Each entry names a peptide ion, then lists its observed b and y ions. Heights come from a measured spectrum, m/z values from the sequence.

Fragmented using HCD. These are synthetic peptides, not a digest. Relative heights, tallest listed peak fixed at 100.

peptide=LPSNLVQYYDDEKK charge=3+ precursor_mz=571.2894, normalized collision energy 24
m/z=147.113 | height=3 | ion=y1+
m/z=211.144 | height=9 | ion=b2+
m/z=260.142 | height=2 | ion=y4++
m/z=275.208 | height=8 | ion=y2+
m/z=317.656 | height=2 | ion=y5++
m/z=399.187 | height=9 | ion=y6++
m/z=404.250 | height=3 | ion=y3+
m/z=412.219 | height=9 | ion=b4+
m/z=480.719 | height=11 | ion=y7++
m/z=519.277 | height=5 | ion=y4+
m/z=525.303 | height=23 | ion=b5+
m/z=544.748 | height=9 | ion=y8++
m/z=594.283 | height=6 | ion=y9++
m/z=624.372 | height=18 | ion=b6+
m/z=634.304 | height=26 | ion=y5+
m/z=650.825 | height=3 | ion=y10++
m/z=707.846 | height=5 | ion=y11++
m/z=751.362 | height=56 | ion=y12++
m/z=752.430 | height=20 | ion=b7+
m/z=797.368 | height=29 | ion=y6+
m/z=799.888 | height=100 | ion=y13++
m/z=915.493 | height=8 | ion=b8+
m/z=960.431 | height=29 | ion=y7+
m/z=1088.490 | height=11 | ion=y8+
m/z=1187.558 | height=3 | ion=y9+

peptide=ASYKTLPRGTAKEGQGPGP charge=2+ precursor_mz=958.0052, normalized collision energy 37
m/z=116.071 | height=25 | ion=y1+
m/z=173.092 | height=66 | ion=y2+
m/z=270.145 | height=100 | ion=y3+
m/z=327.166 | height=39 | ion=y4+
m/z=551.282 | height=24 | ion=b5+
m/z=664.366 | height=11 | ion=b6+
m/z=823.436 | height=12 | ion=b16++
m/z=1146.627 | height=10 | ion=b11+
m/z=1251.644 | height=35 | ion=y13+
m/z=1274.722 | height=12 | ion=b12+
m/z=1364.728 | height=15 | ion=y14+
m/z=1403.764 | height=16 | ion=b13+
m/z=1460.786 | height=16 | ion=b14+
m/z=1465.776 | height=15 | ion=y15+
m/z=1588.844 | height=11 | ion=b15+
m/z=1645.866 | height=11 | ion=b16+

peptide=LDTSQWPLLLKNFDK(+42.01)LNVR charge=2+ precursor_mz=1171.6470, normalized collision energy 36
m/z=175.119 | height=15 | ion=y1+
m/z=229.118 | height=29 | ion=b2+
m/z=274.187 | height=4 | ion=y2+
m/z=330.166 | height=22 | ion=b3+
m/z=388.230 | height=4 | ion=y3+
m/z=417.198 | height=7 | ion=b4+
m/z=501.314 | height=9 | ion=y4+
m/z=545.257 | height=15 | ion=b5+
m/z=671.420 | height=92 | ion=y5+
m/z=701.414 | height=2 | ion=y11++
m/z=731.336 | height=11 | ion=b6+
m/z=786.447 | height=11 | ion=y6+
m/z=806.483 | height=11 | ion=y13++
m/z=828.389 | height=4 | ion=b7+
m/z=899.522 | height=3 | ion=y14++
m/z=933.515 | height=22 | ion=y7+
m/z=1047.558 | height=47 | ion=y8+
m/z=1175.653 | height=59 | ion=y9+
m/z=1288.737 | height=47 | ion=y10+
m/z=1401.821 | height=29 | ion=y11+
m/z=1514.905 | height=12 | ion=y12+
m/z=1611.958 | height=100 | ion=y13+
m/z=1798.037 | height=6 | ion=y14+

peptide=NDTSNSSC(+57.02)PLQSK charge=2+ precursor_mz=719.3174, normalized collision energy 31
m/z=147.113 | height=9 | ion=y1+
m/z=230.077 | height=66 | ion=b2+
m/z=234.145 | height=51 | ion=y2+
m/z=331.125 | height=22 | ion=b3+
m/z=362.203 | height=26 | ion=y3+
m/z=418.157 | height=4 | ion=b4+
m/z=475.287 | height=4 | ion=y4+
m/z=510.743 | height=3 | ion=y9++
m/z=532.200 | height=3 | ion=b5+
m/z=572.340 | height=100 | ion=y5+
m/z=604.782 | height=2 | ion=y11++
m/z=619.232 | height=9 | ion=b6+
m/z=706.264 | height=3 | ion=b7+
m/z=732.371 | height=33 | ion=y6+
m/z=819.403 | height=51 | ion=y7+
m/z=866.294 | height=2 | ion=b8+
m/z=906.435 | height=54 | ion=y8+
m/z=1020.478 | height=48 | ion=y9+
m/z=1107.510 | height=61 | ion=y10+
m/z=1208.558 | height=27 | ion=y11+
m/z=1323.584 | height=1 | ion=y12+

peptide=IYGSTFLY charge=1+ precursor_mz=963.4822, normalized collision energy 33
m/z=182.081 | height=11 | ion=y1+
m/z=277.155 | height=100 | ion=b2+
m/z=295.165 | height=62 | ion=y2+
m/z=334.176 | height=86 | ion=b3+
m/z=421.208 | height=17 | ion=b4+
m/z=442.234 | height=20 | ion=y3+
m/z=522.256 | height=26 | ion=b5+
m/z=669.324 | height=57 | ion=b6+
m/z=782.408 | height=7 | ion=b7+